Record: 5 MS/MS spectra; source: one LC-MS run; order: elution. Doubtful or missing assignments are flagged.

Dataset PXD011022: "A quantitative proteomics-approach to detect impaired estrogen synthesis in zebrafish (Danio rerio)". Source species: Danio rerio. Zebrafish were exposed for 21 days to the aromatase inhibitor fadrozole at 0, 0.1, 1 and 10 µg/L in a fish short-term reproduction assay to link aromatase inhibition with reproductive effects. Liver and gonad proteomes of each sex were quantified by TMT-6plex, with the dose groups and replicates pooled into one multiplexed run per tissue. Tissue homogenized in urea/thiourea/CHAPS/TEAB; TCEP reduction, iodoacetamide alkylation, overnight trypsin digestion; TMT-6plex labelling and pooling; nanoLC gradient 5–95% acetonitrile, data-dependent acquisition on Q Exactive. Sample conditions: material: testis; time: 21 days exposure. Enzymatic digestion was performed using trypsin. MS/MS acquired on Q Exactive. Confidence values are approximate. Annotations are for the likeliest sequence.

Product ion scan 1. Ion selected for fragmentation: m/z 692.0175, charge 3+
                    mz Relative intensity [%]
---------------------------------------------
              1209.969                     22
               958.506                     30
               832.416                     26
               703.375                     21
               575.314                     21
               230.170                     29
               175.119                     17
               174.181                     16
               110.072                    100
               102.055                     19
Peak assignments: {"175.119": "y1 +R", "575.314": "y5", "703.375": "y6 +Q", "832.416": "y7 +E", "958.506": "b7", "102.055": "immonium E", "110.072": "immonium H", "230.170": "cleaved tag"}
Call: (+229.16)-IAQSEAEFHEQLESAR, 90%
PTMs: a TMT 6/10/11-plex tag on the N-terminus; Formula: C86[13C]4H141N24[15N]O31; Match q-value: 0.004

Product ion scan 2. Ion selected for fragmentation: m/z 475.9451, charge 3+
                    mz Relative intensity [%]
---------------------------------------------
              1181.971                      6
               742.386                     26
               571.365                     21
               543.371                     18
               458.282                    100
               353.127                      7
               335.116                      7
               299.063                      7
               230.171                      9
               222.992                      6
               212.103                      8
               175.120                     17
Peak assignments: {"175.120": "y1 +R", "742.386": "y6", "458.282": "b2 +(+229.16)-ID", "571.365": "b3 +I", "543.371": "a3", "212.103": "internal-PN", "230.171": "cleaved tag"}
Call: (+229.16)-IDIIPNVQER, 90%
PTMs: a TMT 6/10/11-plex tag on the N-terminus; Formula: C60[13C]4H109N16[15N]O19; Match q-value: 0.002

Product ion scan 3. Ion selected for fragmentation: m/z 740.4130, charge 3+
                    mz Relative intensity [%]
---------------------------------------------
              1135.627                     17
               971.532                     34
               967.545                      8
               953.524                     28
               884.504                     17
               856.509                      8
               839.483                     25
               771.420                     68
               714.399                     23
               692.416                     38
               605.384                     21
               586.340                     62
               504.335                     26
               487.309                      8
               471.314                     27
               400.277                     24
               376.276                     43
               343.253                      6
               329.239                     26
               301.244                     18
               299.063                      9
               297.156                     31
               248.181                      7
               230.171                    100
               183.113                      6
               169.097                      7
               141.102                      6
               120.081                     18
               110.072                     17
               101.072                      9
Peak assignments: {"376.276": "y1 +K(+229.16)", "504.335": "y2 +Q", "605.384": "y3 +T", "692.416": "y4 +S", "839.483": "y5 +F", "967.545": "y6 +Q", "1135.627": "y8 +PA", "329.239": "b1 +(+229.16)-V", "400.277": "b2 +A", "471.314": "b3 +A", "586.340": "b4 +D", "714.399": "b5 +Q", "771.420": "b6 +G", "884.504": "b7 +L", "971.532": "b8 +S", "487.309": "y2-NH3", "953.524": "b8-H2O", "301.244": "a1", "856.509": "a7", "141.102": "internal-PA-CO", "169.097": "internal-PA", "297.156": "internal-PAQ", "101.072": "immonium Q", "120.081": "immonium F", "230.171": "cleaved tag"}
Call: (+229.16)-VAADQGLSLPAQFSTQK(+229.16), 99%
PTMs: a TMT 6/10/11-plex tag on the N-terminus and a TMT 6/10/11-plex tag on K17; Formula: C93[13C]8H165N23[15N]2O30; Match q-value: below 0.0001

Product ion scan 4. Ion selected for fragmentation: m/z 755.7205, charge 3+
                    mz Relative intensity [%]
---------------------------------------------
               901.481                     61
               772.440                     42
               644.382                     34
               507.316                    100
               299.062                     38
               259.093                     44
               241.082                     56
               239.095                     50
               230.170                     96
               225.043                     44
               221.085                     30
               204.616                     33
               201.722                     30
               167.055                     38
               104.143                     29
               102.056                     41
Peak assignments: {"507.316": "y2 +MK(+229.16)", "644.382": "b4", "772.440": "b5 +Q", "901.481": "b6 +E", "102.056": "immonium E", "230.170": "cleaved tag"}
Call: (+229.16)-VDISQEEEEELLDMK(+229.16), 90%
PTMs: a TMT 6/10/11-plex tag on the N-terminus and a TMT 6/10/11-plex tag on K15; Formula: C91[13C]8H163N19[15N]2O36S; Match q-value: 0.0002

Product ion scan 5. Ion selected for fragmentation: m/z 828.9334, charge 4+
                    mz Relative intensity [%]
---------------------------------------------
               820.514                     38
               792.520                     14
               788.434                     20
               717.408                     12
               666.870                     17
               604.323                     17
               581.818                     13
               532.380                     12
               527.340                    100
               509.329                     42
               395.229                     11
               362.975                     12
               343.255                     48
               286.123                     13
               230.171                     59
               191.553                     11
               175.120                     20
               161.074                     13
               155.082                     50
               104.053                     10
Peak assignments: {"532.380": "y2 +RK(+229.16)", "581.818": "y8 2+", "666.870": "y10 2+ +AV", "343.255": "b1 +(+229.16)-L", "527.340": "b3 +PS", "820.514": "b6 +PPV", "509.329": "b3-H2O", "792.520": "a6", "155.082": "internal-PG", "286.123": "internal-PGM", "395.229": "internal-PPVT", "104.053": "immonium M", "230.171": "cleaved tag"}
Call: (+229.16)-LPSPPVTPGMEC(+57.02)SGVIEAVGEEVTDRK(+229.16), 60%